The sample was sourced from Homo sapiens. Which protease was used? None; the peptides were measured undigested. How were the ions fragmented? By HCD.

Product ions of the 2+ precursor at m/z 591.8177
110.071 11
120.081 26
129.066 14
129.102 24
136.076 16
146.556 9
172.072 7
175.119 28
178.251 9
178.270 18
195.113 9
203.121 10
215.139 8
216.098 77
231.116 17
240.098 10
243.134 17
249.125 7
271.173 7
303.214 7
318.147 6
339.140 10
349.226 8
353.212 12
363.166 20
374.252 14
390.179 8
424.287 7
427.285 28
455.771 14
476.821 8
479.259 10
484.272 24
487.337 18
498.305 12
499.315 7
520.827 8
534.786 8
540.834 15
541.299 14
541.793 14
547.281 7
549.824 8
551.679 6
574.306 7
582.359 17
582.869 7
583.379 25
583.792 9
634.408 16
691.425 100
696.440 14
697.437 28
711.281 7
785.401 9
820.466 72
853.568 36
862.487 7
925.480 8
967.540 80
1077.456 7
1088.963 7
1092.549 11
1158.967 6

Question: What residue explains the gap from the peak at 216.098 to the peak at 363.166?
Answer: The match is phenylalanine (F): gap 147.068, residue mass 147.068.

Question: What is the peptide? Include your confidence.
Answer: TNFEGFLAKR
Chance of being right: 0.99
Close rivals: none close

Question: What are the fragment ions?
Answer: 120.081 F immonium | 175.119 y1 | 216.098 b2 | 303.214 y2 | 363.166 b3 | 374.252 y3 | 484.272 y8²⁺ | 487.337 y4 | 541.299 y9²⁺ | 634.408 y5 | 691.425 y6 | 820.466 y7 | 967.540 y8